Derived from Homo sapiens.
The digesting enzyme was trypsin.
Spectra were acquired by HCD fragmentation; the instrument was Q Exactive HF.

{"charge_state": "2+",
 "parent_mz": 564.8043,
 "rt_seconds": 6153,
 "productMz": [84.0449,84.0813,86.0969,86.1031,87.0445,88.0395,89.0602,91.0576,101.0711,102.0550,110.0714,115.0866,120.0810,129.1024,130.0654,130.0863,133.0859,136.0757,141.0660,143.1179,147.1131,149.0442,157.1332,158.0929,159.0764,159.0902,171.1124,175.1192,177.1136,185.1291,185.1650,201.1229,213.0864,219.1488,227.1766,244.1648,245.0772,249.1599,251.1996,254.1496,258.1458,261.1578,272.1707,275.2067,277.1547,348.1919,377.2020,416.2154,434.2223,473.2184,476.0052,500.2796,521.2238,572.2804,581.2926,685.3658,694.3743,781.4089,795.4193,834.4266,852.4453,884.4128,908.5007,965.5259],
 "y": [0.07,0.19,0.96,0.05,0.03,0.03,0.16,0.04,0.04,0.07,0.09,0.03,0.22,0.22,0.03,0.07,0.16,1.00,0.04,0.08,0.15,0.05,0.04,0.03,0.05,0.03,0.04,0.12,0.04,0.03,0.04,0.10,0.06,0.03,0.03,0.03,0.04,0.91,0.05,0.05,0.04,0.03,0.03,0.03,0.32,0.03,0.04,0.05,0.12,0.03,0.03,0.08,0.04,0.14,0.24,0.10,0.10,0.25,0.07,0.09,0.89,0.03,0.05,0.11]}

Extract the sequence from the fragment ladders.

Converting the precursor at m/z 564.8043 (2+) to neutral mass gives 1127.594 Da.

Beginning at water plus a proton (19.018), read the y ions from the C-terminus:
y1 147.1131: +128.0953 = K
y3 377.2020: +230.0889 = perhaps E + T, or M + V (order unknown)
y4 434.2223: +57.0203 = G
y5 581.2926: +147.0703 = F
y6 694.3743: +113.0817 = L/I
y7 781.4089: +87.0346 = S
y8 852.4453: +71.0364 = A
y9 965.5259: +113.0806 = L/I
From the last y ion up to MH+: 163.08 = Y

b ladder from the N-terminus, baseline proton = 1.007:
b2 277.1547: +276.1474 = perhaps L/I + Y (order unknown)
b3 348.1919: +71.0372 = A

So far the sequence reads YLASLFG(230.0889 Da)K, with masses in place of the unread parts. L is written for L/I.

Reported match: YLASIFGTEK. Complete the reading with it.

TE weighs 230.090, for the gap of 230.0889.
Whole peptide: calculated 1127.586 Da, measured 1127.594.

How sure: 0.99
Explained peaks: {"immonium E-H2O": 84.0449, "immonium K-NH3": 84.0813, "immonium L/I": 86.0969, "immonium E": 102.0550, "immonium F": 120.0810, "y1-H2O": 129.1024, "y1-NH3": 130.0863, "immonium Y": 136.0757, "internal AS-H2O": 141.0660, "y1": 147.1131, "internal LA-CO": 157.1332, "internal AS": 159.0764, "internal LA": 185.1291, "internal SI": 201.1229, "a2": 249.1599, "y2-H2O": 258.1458, "internal IF": 261.1578, "b2": 277.1547, "b3": 348.1919, "y3": 377.2020, "y4-H2O": 416.2154, "y4": 434.2223, "y5": 581.2926, "y6": 694.3743, "y7": 781.4089, "y8-H2O": 834.4266, "y8": 852.4453, "y9": 965.5259}